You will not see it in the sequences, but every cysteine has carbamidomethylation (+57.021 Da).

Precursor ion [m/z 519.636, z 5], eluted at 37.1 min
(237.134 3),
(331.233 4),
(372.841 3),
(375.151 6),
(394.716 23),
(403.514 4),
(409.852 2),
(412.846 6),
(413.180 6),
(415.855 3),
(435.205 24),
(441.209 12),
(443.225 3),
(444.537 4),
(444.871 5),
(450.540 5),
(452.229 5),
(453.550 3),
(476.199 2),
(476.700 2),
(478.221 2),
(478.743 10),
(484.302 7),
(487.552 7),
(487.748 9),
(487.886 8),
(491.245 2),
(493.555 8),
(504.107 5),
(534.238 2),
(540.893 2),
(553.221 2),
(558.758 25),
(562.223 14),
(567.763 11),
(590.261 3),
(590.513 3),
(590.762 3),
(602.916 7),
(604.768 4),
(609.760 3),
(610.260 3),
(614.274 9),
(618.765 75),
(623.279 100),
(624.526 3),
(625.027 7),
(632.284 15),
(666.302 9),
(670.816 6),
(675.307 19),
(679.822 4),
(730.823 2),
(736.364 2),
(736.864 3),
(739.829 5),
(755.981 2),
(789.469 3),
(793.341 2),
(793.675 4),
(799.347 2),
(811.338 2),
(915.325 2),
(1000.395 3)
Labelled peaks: 237.134 b2; 331.233 y3; 372.841 y10(3+); 375.151 b9(3+); 394.716 y7(2+); 412.846 b10(3+); 413.180 b10(3+) 13C; 415.855 y11(3+); 443.225 y8(2+); 450.540 b11(3+); 453.550 y12(3+); 476.199 b7(2+); 478.743 y9(2+); 491.245 y13(3+); 493.555 b12(3+); 553.221 b9-18(2+); 558.758 y10(2+); 562.223 b9(2+); 602.916 b15(3+); 609.760 b10-18(2+); 610.260 b10-18(2+) 13C; 614.274 y11-18(2+); 618.765 b10(2+); 623.279 y11(2+); 666.302 b11-18(2+); 670.816 y12-18(2+); 675.307 b11(2+); 679.822 y12(2+); 730.823 b12-18(2+); 736.364 y13(2+); 736.864 y13(2+) 13C; 739.829 b12(2+); 811.338 b13-17(2+)
Peptide candidates:
* VHKECCHGDLLECAD[Dehydrated]DRADLAK, probability 0.20
* VHKECCHGDLLE[Dehydrated]CADDRADLAK, probability 0.15
Observed mass: 2593.144 Da

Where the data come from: Species: Homo sapiens. Conditions of this sample: material: recombinant osteopontin in vitro digest; treatment: ADAMTS8 digestion. The sample was digested using trypsin. Acquisition details: instrument Orbitrap Fusion Lumos, fragmentation CID.